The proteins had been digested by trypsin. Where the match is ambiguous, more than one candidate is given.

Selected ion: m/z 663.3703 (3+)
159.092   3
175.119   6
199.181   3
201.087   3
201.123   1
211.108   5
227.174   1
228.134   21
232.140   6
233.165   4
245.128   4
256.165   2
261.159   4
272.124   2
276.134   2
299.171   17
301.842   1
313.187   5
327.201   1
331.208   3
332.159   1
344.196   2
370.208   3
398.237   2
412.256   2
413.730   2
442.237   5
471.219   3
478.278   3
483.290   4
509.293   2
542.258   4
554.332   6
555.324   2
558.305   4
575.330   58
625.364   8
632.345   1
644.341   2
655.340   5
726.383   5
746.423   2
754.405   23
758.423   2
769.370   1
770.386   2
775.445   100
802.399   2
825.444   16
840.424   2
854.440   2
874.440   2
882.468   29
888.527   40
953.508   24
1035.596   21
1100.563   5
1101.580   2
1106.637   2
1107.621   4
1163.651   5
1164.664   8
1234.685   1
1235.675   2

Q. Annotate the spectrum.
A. y1 (175.119), y2 (232.140), y3 (331.208), y4 (478.278), y5 (575.330), y7 (775.445), y8 (888.527), y9 (1035.596), y10 (1106.637), y11 (1163.651), y12 (1234.685), b2 (228.134), b3 (299.171), b4 (412.256), b5 (483.290), b6 (554.332), b7 (625.364), b8 (754.405), b9 (825.444), b10 (882.468), b11 (953.508), b12 (1100.563), y5-NH3 (558.305), y6-H2O (644.341), y7-NH3 (758.423), y9-H2O^2+ (509.293), b2-NH3 (211.108), internal LI-CO (199.181), internal AE (201.087), internal IS (201.123), internal LI (227.174), internal FL-CO (233.165), internal PF (245.128), internal AIA (256.165), internal FL (261.159), internal AAE (272.124), internal GAF (276.134), internal QAI (313.187), internal AIAA (327.201), internal SPF (332.159), internal PFV (344.196)

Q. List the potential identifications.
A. {"VQAIAAAEAGAFLISPFVGR": "firm"}